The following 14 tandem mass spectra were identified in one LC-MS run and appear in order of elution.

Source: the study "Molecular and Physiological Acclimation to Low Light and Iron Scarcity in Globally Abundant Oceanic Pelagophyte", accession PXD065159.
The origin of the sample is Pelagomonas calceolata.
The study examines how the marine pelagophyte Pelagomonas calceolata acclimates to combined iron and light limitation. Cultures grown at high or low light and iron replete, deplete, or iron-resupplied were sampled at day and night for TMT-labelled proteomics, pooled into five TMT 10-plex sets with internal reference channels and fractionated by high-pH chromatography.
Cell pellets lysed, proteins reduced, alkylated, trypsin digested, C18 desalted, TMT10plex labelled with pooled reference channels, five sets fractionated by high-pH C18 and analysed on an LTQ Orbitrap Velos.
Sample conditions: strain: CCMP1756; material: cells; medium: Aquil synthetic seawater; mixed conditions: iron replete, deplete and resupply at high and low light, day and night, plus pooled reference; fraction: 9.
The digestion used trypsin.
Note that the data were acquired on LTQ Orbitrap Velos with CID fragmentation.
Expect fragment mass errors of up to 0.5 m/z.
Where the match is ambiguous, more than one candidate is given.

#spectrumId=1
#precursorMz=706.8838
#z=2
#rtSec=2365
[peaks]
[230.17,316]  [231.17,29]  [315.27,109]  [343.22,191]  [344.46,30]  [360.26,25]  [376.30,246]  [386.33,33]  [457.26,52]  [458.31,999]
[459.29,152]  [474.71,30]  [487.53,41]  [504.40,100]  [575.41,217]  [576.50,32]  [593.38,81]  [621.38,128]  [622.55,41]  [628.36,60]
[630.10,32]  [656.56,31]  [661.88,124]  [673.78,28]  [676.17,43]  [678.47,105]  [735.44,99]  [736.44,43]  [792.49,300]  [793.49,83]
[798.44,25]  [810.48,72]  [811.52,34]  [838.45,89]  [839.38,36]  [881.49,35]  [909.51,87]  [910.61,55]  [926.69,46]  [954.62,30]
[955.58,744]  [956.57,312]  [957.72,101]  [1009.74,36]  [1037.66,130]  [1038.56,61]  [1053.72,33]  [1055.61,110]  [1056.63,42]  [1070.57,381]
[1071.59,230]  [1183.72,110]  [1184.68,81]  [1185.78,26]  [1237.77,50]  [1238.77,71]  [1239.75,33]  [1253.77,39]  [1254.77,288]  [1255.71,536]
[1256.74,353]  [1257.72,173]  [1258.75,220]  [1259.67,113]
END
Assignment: (tmt)-IDYGC(cam)AQK(tmt)
Certainty: 99%
Modified residues: a TMT 6/10/11-plex tag on the N-terminus, carbamidomethylation on C5 and a TMT 6/10/11-plex tag on K8
Bonds covered: 7 of 7
Species: Pelagomonas calceolata
Peak assignments: 376.30 is y1, 504.40 is y2, 575.41 is y3, 735.44 is y4, 792.49 is y5, 955.58 is y6, 1070.57 is y7, 343.22 is b1, 458.31 is b2, 621.38 is b3, 678.47 is b4, 838.45 is b5, 909.51 is b6, 1037.66 is b7, 315.27 is a1, 593.38 is a3, 810.48 is a5, 881.49 is a6, 459.29 is b2 isotope, 576.50 is y3 isotope, 622.55 is b3 isotope, 736.44 is y4 isotope, 793.49 is y5 isotope, 839.38 is b5 isotope, 910.61 is b6 isotope, 956.57 is y6 isotope, 1038.56 is b7 isotope, 1071.59 is y7 isotope

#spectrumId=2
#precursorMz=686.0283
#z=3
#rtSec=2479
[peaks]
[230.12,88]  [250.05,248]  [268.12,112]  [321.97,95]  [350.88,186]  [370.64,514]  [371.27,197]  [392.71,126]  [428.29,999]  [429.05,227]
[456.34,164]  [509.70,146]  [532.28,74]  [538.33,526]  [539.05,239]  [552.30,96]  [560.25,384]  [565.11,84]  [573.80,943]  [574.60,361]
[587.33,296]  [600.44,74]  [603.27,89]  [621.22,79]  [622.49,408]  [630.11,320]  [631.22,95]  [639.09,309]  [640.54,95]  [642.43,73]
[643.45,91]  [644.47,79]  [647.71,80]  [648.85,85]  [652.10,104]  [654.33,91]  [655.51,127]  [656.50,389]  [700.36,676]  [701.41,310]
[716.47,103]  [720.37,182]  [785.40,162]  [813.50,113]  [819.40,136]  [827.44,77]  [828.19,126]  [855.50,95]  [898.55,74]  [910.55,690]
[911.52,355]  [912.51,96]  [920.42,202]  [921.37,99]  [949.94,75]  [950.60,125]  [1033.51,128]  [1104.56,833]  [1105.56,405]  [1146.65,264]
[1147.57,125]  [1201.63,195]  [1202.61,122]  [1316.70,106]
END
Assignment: (tmt)-RPAADDYGAPLPAEVER
Certainty: 99%
Modified residues: a TMT 6/10/11-plex tag on the N-terminus
Bonds covered: 10 of 16
Species: Pelagomonas calceolata
Peak assignments: 532.28 is y4, 603.27 is y5, 700.36 is y6, 350.88 is y6++, 813.50 is y7, 910.55 is y8, 1201.63 is y11, 1316.70 is y12, 716.47 is y13++, 370.64 is b5++, 855.50 is b6, 428.29 is b6++, 509.70 is b7++, 538.33 is b8++, 1146.65 is b9, 573.80 is b9++, 622.49 is b10++, 701.41 is y6 isotope, 911.52 is y8 isotope, 1147.57 is b9 isotope, 1202.61 is y11 isotope

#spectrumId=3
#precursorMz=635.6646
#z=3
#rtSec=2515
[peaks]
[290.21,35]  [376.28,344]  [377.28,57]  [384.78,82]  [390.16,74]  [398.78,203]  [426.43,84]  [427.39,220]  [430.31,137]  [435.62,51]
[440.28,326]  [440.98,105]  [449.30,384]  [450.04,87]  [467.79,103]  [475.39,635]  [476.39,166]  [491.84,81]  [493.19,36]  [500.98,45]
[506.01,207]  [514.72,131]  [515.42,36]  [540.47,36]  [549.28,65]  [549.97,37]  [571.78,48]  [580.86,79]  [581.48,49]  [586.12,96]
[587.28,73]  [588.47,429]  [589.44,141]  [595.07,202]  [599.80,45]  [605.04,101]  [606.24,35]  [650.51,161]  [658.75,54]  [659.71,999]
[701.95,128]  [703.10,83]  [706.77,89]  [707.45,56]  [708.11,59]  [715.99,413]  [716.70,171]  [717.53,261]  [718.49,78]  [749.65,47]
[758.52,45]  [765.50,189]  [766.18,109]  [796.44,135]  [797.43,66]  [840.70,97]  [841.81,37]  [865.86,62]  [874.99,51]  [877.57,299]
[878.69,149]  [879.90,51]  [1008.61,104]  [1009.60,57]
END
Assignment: (tmt)-C(cam)PTAHTMC(cam)EIVK(tmt)
Certainty: 99%
Modified residues: a TMT 6/10/11-plex tag on the N-terminus, carbamidomethylation on C1, carbamidomethylation on C8 and a TMT 6/10/11-plex tag on K12
Bonds covered: 8 of 11
Peak assignments: 376.28 is y1, 475.39 is y2, 588.47 is y3, 717.53 is y4, 877.57 is y5, 1008.61 is y6, 758.52 is y11++, 390.16 is b1, 796.44 is b5, 398.78 is b5++, 449.30 is b6++, 514.72 is b7++, 595.07 is b8++, 715.99 is b10++, 765.50 is b11++, 440.28 is y9+++ or b6-H2O++, 506.01 is b7-H2O++ or y11+++, 650.51 is b9-H2O++ or y9-H2O++, 659.71 is y9++ or b9++, 377.28 is y1 isotope, 476.39 is y2 isotope, 589.44 is y3 isotope, 718.49 is y4 isotope, 797.43 is b5 isotope, 878.69 is y5 isotope, 1009.60 is y6 isotope

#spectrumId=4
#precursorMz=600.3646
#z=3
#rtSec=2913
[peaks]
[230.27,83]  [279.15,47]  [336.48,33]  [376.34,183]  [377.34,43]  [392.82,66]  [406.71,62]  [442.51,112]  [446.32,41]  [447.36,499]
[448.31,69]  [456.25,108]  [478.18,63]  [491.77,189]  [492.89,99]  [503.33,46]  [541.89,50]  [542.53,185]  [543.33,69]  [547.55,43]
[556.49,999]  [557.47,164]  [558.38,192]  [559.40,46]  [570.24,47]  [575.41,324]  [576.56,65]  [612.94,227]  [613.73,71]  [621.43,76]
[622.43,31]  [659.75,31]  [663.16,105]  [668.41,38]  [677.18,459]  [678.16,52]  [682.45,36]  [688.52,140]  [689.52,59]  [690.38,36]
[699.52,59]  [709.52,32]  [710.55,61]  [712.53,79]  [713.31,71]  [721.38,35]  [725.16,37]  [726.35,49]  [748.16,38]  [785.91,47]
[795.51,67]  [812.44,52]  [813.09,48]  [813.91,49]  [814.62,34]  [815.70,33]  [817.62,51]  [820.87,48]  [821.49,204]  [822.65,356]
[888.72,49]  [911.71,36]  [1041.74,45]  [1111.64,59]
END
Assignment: (tmt)-ERPSLVAELQAK(tmt)
Certainty: 99%
Modified residues: a TMT 6/10/11-plex tag on the N-terminus and a TMT 6/10/11-plex tag on K12
Bonds covered: 8 of 11
Species: Pelagomonas calceolata
Peak assignments: 376.34 is y1, 447.36 is y2, 575.41 is y3, 688.52 is y4, 817.62 is y5, 888.72 is y6, 699.52 is b4, 812.44 is b5, 911.71 is b6, 456.25 is b6++, 491.77 is b7++, 1111.64 is b8, 556.49 is b8++, 612.94 is b9++, 677.18 is b10++, 558.38 is y3-NH3, 682.45 is b4-NH3, 795.51 is b5-NH3, 377.34 is y1 isotope, 448.31 is y2 isotope, 559.40 is y3-NH3 isotope, 576.56 is y3 isotope, 689.52 is y4 isotope

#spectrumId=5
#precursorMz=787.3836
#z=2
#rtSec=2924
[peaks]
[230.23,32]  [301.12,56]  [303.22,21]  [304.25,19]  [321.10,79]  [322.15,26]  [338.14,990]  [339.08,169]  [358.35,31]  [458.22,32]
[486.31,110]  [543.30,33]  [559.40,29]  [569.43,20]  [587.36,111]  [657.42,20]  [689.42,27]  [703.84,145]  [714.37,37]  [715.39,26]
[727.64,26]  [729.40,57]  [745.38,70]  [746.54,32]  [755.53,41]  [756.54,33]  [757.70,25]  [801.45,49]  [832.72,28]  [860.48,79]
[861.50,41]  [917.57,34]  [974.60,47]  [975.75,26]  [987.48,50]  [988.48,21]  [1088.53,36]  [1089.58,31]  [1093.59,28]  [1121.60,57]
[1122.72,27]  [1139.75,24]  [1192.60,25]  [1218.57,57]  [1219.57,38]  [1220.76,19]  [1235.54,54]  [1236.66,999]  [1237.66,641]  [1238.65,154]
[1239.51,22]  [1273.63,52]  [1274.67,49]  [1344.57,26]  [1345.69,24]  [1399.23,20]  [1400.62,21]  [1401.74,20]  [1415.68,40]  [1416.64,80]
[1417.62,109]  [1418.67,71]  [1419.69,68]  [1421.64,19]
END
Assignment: (tmt)-AGQTWSGGFDYR
Certainty: 99%
Modified residues: a TMT 6/10/11-plex tag on the N-terminus
Bonds covered: 10 of 11
Species: Pelagomonas calceolata
Peak assignments: 338.14 is y2, 657.42 is y5, 714.37 is y6, 801.45 is y7, 987.48 is y8, 1088.53 is y9, 1273.63 is y11, 301.12 is b1, 358.35 is b2, 486.31 is b3, 587.36 is b4, 860.48 is b6, 917.57 is b7, 974.60 is b8, 1121.60 is b9, 1236.66 is b10, 321.10 is y2-NH3, 569.43 is b4-H2O, 755.53 is b5-H2O, 1218.57 is b10-H2O, 559.40 is a4, 745.38 is a5, 1093.59 is a9, 861.50 is b6 isotope, 975.75 is b8 isotope, 988.48 is y8 isotope, 1089.58 is y9 isotope, 1122.72 is b9 isotope, 1237.66 is b10 isotope, 1274.67 is y11 isotope

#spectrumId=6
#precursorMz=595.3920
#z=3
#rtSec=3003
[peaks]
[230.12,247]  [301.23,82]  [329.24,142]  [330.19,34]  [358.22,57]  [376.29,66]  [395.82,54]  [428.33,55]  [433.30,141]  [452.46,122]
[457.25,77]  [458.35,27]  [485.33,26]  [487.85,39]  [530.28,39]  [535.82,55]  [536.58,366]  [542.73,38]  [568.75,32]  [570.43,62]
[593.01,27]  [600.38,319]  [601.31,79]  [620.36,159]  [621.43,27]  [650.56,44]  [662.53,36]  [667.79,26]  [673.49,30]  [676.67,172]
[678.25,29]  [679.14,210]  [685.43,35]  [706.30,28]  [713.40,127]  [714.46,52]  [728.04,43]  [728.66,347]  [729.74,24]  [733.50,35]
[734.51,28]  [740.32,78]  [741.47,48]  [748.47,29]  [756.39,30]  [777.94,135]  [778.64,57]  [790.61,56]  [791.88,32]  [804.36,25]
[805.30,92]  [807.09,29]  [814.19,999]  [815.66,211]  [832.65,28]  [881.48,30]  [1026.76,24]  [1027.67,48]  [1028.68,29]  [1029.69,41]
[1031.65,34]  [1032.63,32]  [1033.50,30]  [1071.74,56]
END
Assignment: (tmt)-VVGDLPALK(tmt)GK(tmt)
Certainty: 99%
Modified residues: a TMT 6/10/11-plex tag on the N-terminus, a TMT 6/10/11-plex tag on K9 and a TMT 6/10/11-plex tag on K11
Bonds covered: 10 of 10
Species: Pelagomonas calceolata
Peak assignments: 376.29 is y1, 433.30 is y2, 790.61 is y3, 452.46 is y4++, 487.85 is y5++, 1071.74 is y6, 536.58 is y6++, 593.01 is y7++, 650.56 is y8++, 679.14 is y9++, 728.66 is y10++, 329.24 is b1, 428.33 is b2, 485.33 is b3, 600.38 is b4, 713.40 is b5, 881.48 is b7, 676.67 is b9++, 301.23 is a1, 601.31 is b4 isotope, 714.46 is b5 isotope

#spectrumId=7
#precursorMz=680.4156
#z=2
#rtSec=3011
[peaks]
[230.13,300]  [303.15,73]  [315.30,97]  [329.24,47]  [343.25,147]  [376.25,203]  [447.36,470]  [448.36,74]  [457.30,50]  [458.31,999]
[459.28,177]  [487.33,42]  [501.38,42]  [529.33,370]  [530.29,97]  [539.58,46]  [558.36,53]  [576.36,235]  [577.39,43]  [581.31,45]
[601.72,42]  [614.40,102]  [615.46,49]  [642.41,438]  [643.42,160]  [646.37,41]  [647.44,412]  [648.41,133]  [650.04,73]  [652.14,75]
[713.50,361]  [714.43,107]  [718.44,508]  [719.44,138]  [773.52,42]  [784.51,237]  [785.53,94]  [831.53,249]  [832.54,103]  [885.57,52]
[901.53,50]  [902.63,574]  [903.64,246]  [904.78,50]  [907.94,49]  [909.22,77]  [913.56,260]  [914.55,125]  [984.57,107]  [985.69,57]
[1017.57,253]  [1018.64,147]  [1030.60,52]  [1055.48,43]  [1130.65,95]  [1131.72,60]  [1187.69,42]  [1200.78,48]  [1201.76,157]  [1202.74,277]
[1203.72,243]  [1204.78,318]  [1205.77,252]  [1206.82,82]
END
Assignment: (tmt)-IDALAAEAK(tmt)
Certainty: 99%
Modified residues: a TMT 6/10/11-plex tag on the N-terminus and a TMT 6/10/11-plex tag on K9
Bonds covered: 8 of 8
Species: Pelagomonas calceolata
Peak assignments: 376.25 is y1, 447.36 is y2, 576.36 is y3, 647.44 is y4, 718.44 is y5, 831.53 is y6, 902.63 is y7, 1017.57 is y8, 343.25 is b1, 458.31 is b2, 529.33 is b3, 642.41 is b4, 713.50 is b5, 784.51 is b6, 913.56 is b7, 984.57 is b8, 558.36 is y3-H2O, 315.30 is a1, 501.38 is a3, 614.40 is a4, 448.36 is y2 isotope, 459.28 is b2 isotope, 530.29 is b3 isotope, 577.39 is y3 isotope, 643.42 is b4 isotope, 648.41 is y4 isotope, 714.43 is b5 isotope, 719.44 is y5 isotope, 785.53 is b6 isotope, 832.54 is y6 isotope, 903.64 is y7 isotope, 914.55 is b7 isotope, 985.69 is b8 isotope, 1018.64 is y8 isotope

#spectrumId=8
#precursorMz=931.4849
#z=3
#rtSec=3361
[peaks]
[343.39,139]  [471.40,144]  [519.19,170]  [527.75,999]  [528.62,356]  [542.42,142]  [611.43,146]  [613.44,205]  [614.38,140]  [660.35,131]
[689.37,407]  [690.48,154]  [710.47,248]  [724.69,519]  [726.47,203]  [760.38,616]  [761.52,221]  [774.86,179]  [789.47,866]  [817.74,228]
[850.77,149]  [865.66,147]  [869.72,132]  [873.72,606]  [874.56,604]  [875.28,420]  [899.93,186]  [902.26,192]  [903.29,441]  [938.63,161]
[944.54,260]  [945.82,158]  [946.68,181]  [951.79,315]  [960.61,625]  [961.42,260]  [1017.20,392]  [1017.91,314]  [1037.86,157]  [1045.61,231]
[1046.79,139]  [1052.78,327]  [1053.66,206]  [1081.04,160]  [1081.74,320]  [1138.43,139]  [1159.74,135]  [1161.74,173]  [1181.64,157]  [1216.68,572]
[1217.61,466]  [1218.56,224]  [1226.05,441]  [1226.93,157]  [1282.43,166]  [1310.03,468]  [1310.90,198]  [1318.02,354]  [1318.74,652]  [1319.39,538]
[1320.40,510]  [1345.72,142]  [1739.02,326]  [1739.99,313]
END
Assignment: (tmt)-LQAALRGDYTEEGNTALAGLSAGER
Certainty: 99%
Modified residues: a TMT 6/10/11-plex tag on the N-terminus
Bonds covered: 17 of 24
Species: Pelagomonas calceolata
Peak assignments: 519.19 is y5, 689.37 is y7, 760.38 is y8, 944.54 is y10, 1045.61 is y11, 1159.74 is y12, 1345.72 is y14, 1161.74 is y23++, 774.86 is y23+++, 1226.05 is y24++, 343.39 is b1, 471.40 is b2, 542.42 is b3, 613.44 is b4, 726.47 is b5, 527.75 is b8++, 1318.74 is b10, 660.35 is b10++, 724.69 is b11++, 960.61 is b16++, 1017.20 is b17++, 1052.78 is b18++, 1081.04 is b19++, 1310.03 is b24++, 817.74 is b13++ or y24+++, 865.66 is b14-H2O++ or b6-NH3, 1216.68 is y13 or b22++, 690.48 is y7 isotope, 761.52 is y8 isotope, 1046.79 is y11 isotope

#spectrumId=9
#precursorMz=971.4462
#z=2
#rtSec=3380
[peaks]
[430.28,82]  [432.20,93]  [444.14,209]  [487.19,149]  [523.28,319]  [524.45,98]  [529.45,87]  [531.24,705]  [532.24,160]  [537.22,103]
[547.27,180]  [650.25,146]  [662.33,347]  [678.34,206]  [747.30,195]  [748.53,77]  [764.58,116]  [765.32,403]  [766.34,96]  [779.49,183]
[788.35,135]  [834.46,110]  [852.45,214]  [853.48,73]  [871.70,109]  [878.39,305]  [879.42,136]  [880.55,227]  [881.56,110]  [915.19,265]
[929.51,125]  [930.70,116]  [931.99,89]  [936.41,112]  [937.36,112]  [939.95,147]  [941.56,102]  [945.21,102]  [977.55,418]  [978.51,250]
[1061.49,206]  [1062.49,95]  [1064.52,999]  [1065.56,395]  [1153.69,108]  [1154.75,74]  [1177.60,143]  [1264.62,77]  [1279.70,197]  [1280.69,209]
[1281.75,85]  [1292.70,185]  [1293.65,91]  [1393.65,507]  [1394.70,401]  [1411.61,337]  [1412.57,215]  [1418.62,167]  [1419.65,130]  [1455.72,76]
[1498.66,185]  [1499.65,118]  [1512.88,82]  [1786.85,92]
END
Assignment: (ac)-ASTGAGYDLSPTTFSPDGR
Certainty: 99%
Modified residues: acetylation on the N-terminus
Bonds covered: 13 of 18
Species: Pelagomonas calceolata
Peak assignments: 444.14 is y4, 531.24 is y5, 678.34 is y6, 779.49 is y7, 880.55 is y8, 977.55 is y9, 1064.52 is y10, 1177.60 is y11, 1292.70 is y12, 1455.72 is y13, 871.70 is y17++, 915.19 is y18++, 430.28 is b5, 487.19 is b6, 650.25 is b7, 765.32 is b8, 878.39 is b9, 1264.62 is b13, 1411.61 is b14, 1498.66 is b15, 747.30 is b8-H2O, 1393.65 is b14-H2O, 532.24 is y5 isotope, 766.34 is b8 isotope, 879.42 is b9 isotope, 881.56 is y8 isotope, 978.51 is y9 isotope, 1065.56 is y10 isotope, 1293.65 is y12 isotope, 1394.70 is b14-H2O isotope, 1412.57 is b14 isotope, 1499.65 is b15 isotope

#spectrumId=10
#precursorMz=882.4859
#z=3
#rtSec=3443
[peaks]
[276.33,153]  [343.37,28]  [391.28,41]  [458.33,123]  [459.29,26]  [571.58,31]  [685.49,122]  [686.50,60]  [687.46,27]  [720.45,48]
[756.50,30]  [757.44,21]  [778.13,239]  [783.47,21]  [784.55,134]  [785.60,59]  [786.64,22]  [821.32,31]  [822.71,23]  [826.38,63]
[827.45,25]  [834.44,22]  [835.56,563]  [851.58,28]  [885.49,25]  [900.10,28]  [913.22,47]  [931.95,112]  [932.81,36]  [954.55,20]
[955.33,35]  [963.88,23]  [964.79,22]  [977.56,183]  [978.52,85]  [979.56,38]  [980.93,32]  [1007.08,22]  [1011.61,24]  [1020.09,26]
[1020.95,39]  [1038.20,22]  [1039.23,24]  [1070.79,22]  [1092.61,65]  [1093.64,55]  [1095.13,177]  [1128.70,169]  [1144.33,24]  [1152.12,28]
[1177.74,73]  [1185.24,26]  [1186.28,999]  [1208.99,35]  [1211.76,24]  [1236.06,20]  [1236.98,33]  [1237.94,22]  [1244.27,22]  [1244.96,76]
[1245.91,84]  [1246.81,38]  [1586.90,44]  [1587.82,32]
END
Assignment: (tmt)-LDLNVPLSK(tmt)DDGVTITDDTR
Certainty: 99%
Modified residues: a TMT 6/10/11-plex tag on the N-terminus and a TMT 6/10/11-plex tag on K9
Bonds covered: 13 of 19
Species: Pelagomonas calceolata
Peak assignments: 276.33 is y2, 391.28 is y3, 720.45 is y6, 977.56 is y9, 1092.61 is y10, 931.95 is y15++, 1038.20 is y17++, 1152.12 is y19++, 343.37 is b1, 458.33 is b2, 571.58 is b3, 685.49 is b4, 784.55 is b5, 913.22 is b13++, 1020.09 is b15++, 1070.79 is b16++, 459.29 is b2 isotope, 686.50 is b4 isotope, 785.60 is b5 isotope, 978.52 is y9 isotope, 1093.64 is y10 isotope

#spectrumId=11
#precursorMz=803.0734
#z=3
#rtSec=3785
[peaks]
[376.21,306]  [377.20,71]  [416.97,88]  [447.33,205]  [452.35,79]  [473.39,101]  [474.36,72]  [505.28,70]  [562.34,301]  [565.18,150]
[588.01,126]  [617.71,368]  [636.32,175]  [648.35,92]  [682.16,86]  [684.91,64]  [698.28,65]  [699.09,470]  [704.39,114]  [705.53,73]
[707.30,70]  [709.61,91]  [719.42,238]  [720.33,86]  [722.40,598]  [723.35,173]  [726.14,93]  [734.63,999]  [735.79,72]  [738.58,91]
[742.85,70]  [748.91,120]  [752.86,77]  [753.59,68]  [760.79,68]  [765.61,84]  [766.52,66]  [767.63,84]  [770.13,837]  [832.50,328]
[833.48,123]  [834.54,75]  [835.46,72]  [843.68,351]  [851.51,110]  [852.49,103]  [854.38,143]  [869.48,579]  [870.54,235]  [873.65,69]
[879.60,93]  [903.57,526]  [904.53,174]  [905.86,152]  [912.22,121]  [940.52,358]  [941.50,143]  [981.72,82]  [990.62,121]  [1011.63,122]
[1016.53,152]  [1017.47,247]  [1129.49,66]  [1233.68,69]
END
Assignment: (tmt)-AFEAALASQDYAAFC(cam)DAK(tmt)
Certainty: 99%
Modified residues: a TMT 6/10/11-plex tag on the N-terminus, carbamidomethylation on C15 and a TMT 6/10/11-plex tag on K18
Bonds covered: 13 of 17
Peak assignments: 376.21 is y1, 447.33 is y2, 562.34 is y3, 722.40 is y4, 869.48 is y5, 940.52 is y6, 1011.63 is y7, 588.01 is y8++, 709.61 is y10++, 752.86 is y11++, 648.35 is b4, 719.42 is b5, 832.50 is b6, 903.57 is b7, 990.62 is b8, 1233.68 is b10, 617.71 is b10++, 699.09 is b11++, 734.63 is b12++, 770.13 is b13++, 843.68 is b14++, 1016.53 is b17++, 704.39 is y4-H2O, 851.51 is y5-H2O, 636.32 is y9-H2O++, 377.20 is y1 isotope, 720.33 is b5 isotope, 723.35 is y4 isotope, 833.48 is b6 isotope, 870.54 is y5 isotope, 904.53 is b7 isotope, 941.50 is y6 isotope

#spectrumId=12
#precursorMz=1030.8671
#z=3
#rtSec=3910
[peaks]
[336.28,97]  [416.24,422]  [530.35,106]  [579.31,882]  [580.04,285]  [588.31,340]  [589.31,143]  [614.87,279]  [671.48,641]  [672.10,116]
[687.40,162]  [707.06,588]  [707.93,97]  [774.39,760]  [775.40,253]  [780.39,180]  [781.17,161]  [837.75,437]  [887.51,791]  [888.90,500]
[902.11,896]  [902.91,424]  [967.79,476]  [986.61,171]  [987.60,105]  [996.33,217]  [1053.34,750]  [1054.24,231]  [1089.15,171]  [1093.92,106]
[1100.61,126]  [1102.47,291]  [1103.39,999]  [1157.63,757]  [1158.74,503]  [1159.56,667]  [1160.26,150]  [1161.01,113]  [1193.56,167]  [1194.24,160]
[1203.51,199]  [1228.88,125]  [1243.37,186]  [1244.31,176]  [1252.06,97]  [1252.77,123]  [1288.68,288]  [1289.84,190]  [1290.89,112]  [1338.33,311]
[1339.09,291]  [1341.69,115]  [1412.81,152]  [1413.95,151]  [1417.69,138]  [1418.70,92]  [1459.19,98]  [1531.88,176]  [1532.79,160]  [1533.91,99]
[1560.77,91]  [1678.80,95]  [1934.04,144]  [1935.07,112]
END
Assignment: (tmt)-RIGDVAGSGDALAFNEMGNVISVGDGIAR
Certainty: 99%
Modified residues: a TMT 6/10/11-plex tag on the N-terminus
Bonds covered: 16 of 28
Species: Pelagomonas calceolata
Peak assignments: 416.24 is y4, 588.31 is y6, 687.40 is y7, 774.39 is y8, 887.51 is y9, 986.61 is y10, 1100.61 is y11, 1288.68 is y13, 1417.69 is y14, 1678.80 is y16, 1161.01 is y24++, 336.28 is b4++, 614.87 is b11++, 1341.69 is b12, 1412.81 is b13, 707.06 is b13++, 780.39 is b14++, 837.75 is b15++, 902.11 is b16++, 996.33 is b18++, 1102.47 is b20++, 1159.56 is b21++, 1252.06 is b23++, 1338.33 is b25++, 1459.19 is b28++, 1193.56 is b22-H2O++, 1243.37 is b23-H2O++, 579.31 is b10++ or y12++, 671.48 is b4 or b12++, 967.79 is y19++ or b17++, 1053.34 is b19++ or y21++, 1157.63 is y12 or b10, 1531.88 is y15 or a14, 1934.04 is y19 or b17, 589.31 is y6 isotope, 775.40 is y8 isotope, 987.60 is y10 isotope, 1289.84 is y13 isotope, 1413.95 is b13 isotope, 1418.70 is y14 isotope

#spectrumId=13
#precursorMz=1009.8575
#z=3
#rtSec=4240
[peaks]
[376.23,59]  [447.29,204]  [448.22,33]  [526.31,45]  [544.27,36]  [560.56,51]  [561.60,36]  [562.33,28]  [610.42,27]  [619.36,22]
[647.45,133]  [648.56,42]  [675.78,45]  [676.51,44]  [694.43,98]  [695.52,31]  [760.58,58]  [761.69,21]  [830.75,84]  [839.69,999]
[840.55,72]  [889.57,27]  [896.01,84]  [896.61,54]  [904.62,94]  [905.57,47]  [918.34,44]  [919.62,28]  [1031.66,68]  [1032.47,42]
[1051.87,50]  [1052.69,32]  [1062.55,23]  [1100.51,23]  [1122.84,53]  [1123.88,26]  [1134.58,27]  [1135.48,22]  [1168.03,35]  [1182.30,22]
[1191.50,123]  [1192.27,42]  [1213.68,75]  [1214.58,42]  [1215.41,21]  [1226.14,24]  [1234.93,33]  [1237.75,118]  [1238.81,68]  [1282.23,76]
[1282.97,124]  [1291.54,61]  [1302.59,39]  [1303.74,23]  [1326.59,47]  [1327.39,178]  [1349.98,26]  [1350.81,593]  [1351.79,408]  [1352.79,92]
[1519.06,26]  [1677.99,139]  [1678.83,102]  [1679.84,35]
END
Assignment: (tmt)-YLSTPLFADIPADM(ox)NDEELSIAK(tmt)
Certainty: 99%
Modified residues: a TMT 6/10/11-plex tag on the N-terminus, oxidation on M14 and a TMT 6/10/11-plex tag on K23
Bonds covered: 11 of 22
Species: Pelagomonas calceolata
Peak assignments: 376.23 is y1, 447.29 is y2, 560.56 is y3, 647.45 is y4, 760.58 is y5, 889.57 is y6, 1677.99 is y13, 839.69 is y13++, 896.01 is y14++, 1062.55 is y17++, 694.43 is b4, 904.62 is b6, 1122.84 is b8, 1237.75 is b9, 1350.81 is b10, 1134.58 is b18++, 1191.50 is b19++, 830.75 is y13-H2O++, 1282.23 is b21-H2O++, 448.22 is y2 isotope, 648.56 is y4 isotope, 695.52 is b4 isotope, 761.69 is y5 isotope, 905.57 is b6 isotope, 1123.88 is b8 isotope, 1238.81 is b9 isotope, 1351.79 is b10 isotope, 1678.83 is y13 isotope

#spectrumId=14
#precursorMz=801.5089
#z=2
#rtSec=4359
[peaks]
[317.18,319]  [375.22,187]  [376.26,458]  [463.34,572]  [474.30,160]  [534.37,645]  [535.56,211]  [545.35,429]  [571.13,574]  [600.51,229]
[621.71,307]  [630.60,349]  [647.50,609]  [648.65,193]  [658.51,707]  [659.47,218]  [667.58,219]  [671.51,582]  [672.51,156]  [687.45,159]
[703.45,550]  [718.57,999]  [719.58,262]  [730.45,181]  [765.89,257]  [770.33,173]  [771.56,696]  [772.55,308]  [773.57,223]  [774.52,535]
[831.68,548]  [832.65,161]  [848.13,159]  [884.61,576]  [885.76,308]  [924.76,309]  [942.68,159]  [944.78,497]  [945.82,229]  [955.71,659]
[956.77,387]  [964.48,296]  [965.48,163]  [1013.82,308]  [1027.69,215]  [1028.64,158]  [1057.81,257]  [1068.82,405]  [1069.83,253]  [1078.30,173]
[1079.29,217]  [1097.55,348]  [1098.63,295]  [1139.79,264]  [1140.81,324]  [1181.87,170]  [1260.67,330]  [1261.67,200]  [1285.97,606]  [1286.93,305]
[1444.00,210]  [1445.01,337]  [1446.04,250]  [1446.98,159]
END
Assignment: (tmt)-SPMLLLALASK(tmt)
Certainty: 99%
Modified residues: a TMT 6/10/11-plex tag on the N-terminus and a TMT 6/10/11-plex tag on K11
Bonds covered: 9 of 10
Species: Pelagomonas calceolata
Peak assignments: 376.26 is y1, 463.34 is y2, 534.37 is y3, 647.50 is y4, 718.57 is y5, 831.68 is y6, 944.78 is y7, 1057.81 is y8, 1285.97 is y10, 317.18 is b1, 545.35 is b3, 658.51 is b4, 771.56 is b5, 884.61 is b6, 955.71 is b7, 1068.82 is b8, 1139.79 is b9, 535.56 is y3 isotope, 648.65 is y4 isotope, 659.47 is b4 isotope, 719.58 is y5 isotope, 772.55 is b5 isotope, 832.65 is y6 isotope, 885.76 is b6 isotope, 945.82 is y7 isotope, 956.77 is b7 isotope, 1069.83 is b8 isotope, 1286.93 is y10 isotope